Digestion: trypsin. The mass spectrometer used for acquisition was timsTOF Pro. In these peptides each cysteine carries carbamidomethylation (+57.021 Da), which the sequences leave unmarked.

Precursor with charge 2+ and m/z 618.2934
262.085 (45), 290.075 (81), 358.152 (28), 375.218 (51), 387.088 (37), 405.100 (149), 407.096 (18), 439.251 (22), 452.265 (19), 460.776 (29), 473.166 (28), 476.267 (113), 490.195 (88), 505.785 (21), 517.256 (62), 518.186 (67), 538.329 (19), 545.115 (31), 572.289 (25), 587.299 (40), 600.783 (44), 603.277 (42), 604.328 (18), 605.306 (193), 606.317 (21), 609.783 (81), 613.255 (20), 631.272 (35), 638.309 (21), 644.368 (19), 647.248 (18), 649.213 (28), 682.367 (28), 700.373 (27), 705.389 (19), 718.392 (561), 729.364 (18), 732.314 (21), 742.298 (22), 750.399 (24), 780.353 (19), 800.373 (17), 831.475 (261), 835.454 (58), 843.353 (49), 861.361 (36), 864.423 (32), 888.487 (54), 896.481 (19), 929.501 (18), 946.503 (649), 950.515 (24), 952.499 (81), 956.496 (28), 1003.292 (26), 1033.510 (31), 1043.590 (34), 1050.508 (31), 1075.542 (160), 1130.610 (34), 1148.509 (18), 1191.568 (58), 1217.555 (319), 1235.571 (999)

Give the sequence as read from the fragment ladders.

Precursor neutral mass is 1234.572 Da (m/z 618.2934, charge state 2+).

y ions, from the C-terminus, starting at water plus a proton (19.018):
y ion 375.218: +356.200 = a gap (residues unknown)
y ion 476.267: +101.049 = T
y ion 605.306: +129.039 = E
y ion 718.392: +113.086 = L/I
y ion 831.475: +113.083 = L/I
y ion 946.503: +115.028 = D
y ion 1075.542: +129.039 = E
From the last y ion to the whole peptide (MH+): 160.04 = C(+57.02)

b series, N-terminal residue first, counted from a proton (1.007):
b2 290.075: +289.068 = possibly C(+57.02) + E (order not shown)
b3 405.100: +115.025 = D
b4 518.186: +113.086 = L/I
b5 631.272: +113.086 = L/I
b7 861.361: +230.089 = possibly E + T, or M + V (order not shown)
MH+ minus water minus the last b ion: 356.21 = a gap (residues unknown)

Putting the steps together: CEDLLET<gap 356.200>. This is not a full sequence. L = Leu or Ile.

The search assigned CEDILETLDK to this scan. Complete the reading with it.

356.200: LDK, 356.206 by calculation
Its calculated mass is 1234.575 Da, and the precursor gives 1234.572.

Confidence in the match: 0.99
Marked peaks:
y3	375.218
y4	476.267
y5	605.306
y6	718.392
y7	831.475
y8	946.503
y9	1075.542
b2	290.075
b3	405.100
b4	518.186
b5	631.272
b7	861.361
y5-H2O	587.299
y6-H2O	700.373
b3-H2O	387.088
b5-H2O	613.255
b6-H2O	742.298
b7-H2O	843.353
a2	262.085
a4	490.195
a5	603.277
parent-NH3^2	609.783
parent	1235.571